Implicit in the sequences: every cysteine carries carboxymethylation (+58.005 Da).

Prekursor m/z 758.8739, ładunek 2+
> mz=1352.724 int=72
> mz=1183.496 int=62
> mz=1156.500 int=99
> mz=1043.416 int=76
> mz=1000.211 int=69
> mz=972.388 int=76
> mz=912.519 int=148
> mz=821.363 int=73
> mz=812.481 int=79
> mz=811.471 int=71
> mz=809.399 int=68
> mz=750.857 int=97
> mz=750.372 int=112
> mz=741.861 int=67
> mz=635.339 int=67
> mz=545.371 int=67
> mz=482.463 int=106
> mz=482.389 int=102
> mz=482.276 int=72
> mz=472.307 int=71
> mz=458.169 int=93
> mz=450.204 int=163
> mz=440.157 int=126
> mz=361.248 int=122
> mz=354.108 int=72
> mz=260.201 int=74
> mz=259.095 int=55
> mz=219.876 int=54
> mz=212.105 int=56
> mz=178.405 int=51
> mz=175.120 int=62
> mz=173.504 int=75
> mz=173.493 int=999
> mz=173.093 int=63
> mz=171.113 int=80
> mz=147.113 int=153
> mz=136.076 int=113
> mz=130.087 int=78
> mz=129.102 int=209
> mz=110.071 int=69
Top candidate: (fo)-GGNNSFTHEALTLK (70%)
Precursor neutral mass: 1515.733 Da
Annotated peaks:
> mz=1352.724 int=72 (?)
> mz=1183.496 int=62 (?)
> mz=1156.500 int=99 (b11)
> mz=1043.416 int=76 (b10)
> mz=1000.211 int=69 (?)
> mz=972.388 int=76 (b9)
> mz=912.519 int=148 (y8)
> mz=821.363 int=73 (?)
> mz=812.481 int=79 (?)
> mz=811.471 int=71 (y7)
> mz=809.399 int=68 (?)
> mz=750.857 int=97 (?)
> mz=750.372 int=112 (parent-NH3²⁺)
> mz=741.861 int=67 (?)
> mz=635.339 int=67 (?)
> mz=545.371 int=67 (y5)
> mz=482.463 int=106 (?)
> mz=482.389 int=102 (?)
> mz=482.276 int=72 (?)
> mz=472.307 int=71 (?)
> mz=458.169 int=93 (b5)
> mz=450.204 int=163 (internal-NSFT)
> mz=440.157 int=126 (b5-H2O)
> mz=361.248 int=122 (y3)
> mz=354.108 int=72 (b4-NH3)
> mz=260.201 int=74 (y2)
> mz=259.095 int=55 (?)
> mz=219.876 int=54 (?)
> mz=212.105 int=56 (?)
> mz=178.405 int=51 (?)
> mz=175.120 int=62 (?)
> mz=173.504 int=75 (?)
> mz=173.493 int=999 (?)
> mz=173.093 int=63 (?)
> mz=171.113 int=80 (?)
> mz=147.113 int=153 (y1)
> mz=136.076 int=113 (?)
> mz=130.087 int=78 (y1-NH3)
> mz=129.102 int=209 (y1-H2O)
> mz=110.071 int=69 (immonium H)

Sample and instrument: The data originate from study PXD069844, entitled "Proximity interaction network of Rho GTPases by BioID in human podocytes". Material from Homo sapiens was analysed. Enzymatic digestion was performed using trypsin. Acquisition was done on Orbitrap Fusion.